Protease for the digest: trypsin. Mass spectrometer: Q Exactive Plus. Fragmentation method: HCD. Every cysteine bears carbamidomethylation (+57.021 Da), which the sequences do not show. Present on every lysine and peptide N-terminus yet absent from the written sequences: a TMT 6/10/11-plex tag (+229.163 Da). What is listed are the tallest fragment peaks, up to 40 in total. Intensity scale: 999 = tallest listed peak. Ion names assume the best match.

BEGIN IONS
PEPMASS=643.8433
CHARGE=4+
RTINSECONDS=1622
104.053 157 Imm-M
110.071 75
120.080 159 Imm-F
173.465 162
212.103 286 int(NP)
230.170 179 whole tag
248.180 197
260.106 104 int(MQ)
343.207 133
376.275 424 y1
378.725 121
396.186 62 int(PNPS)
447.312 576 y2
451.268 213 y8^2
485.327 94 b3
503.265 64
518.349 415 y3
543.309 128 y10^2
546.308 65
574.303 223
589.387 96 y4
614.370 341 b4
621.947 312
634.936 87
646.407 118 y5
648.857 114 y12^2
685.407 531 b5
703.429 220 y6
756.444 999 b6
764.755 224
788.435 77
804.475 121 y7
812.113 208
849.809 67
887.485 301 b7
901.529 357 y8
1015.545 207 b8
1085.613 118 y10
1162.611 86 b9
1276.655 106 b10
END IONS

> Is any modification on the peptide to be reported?
No modifications to list.

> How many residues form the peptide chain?
Peptide length = 22 residues.

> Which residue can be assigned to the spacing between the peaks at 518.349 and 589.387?
The observed gap, 71.038, agrees with the residue mass of alanine (A), 71.037.

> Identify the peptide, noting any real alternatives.
AALEAAMQFNPNPSPTGGAAAK
Match probability: 99%

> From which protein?
L-lactate dehydrogenase (cytochrome) (CTHT_0003700, G0RZP5, Chaetomium thermophilum), residues 309 to 330.

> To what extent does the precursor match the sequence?
That is an error of -3.1 ppm, since the calculated m/z is 643.8453.